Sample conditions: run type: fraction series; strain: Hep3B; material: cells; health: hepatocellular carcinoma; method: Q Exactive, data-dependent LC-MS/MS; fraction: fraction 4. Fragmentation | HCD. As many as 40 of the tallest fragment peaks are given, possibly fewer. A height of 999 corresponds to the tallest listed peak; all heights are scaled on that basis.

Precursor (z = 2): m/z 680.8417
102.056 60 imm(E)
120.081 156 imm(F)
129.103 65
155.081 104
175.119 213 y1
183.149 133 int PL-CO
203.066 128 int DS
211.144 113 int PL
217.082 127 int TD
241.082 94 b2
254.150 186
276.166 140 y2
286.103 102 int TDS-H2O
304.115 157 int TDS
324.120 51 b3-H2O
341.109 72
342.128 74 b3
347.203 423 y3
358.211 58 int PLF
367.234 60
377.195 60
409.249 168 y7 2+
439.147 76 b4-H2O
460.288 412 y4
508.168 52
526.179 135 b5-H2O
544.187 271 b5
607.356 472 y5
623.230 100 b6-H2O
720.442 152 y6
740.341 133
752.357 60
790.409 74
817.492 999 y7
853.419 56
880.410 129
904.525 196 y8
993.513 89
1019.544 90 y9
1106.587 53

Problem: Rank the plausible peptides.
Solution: [Gln->pyro-Glu]-QETDSPLFLATR
Assignment confidence: near certain, 99%
Close rivals: none close

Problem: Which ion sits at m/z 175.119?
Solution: m/z 175.119 is y1: the last residue (R), charge 1+.

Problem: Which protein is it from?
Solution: Exportin-4 (XPO4, Q9C0E2), residues 1040 to 1051.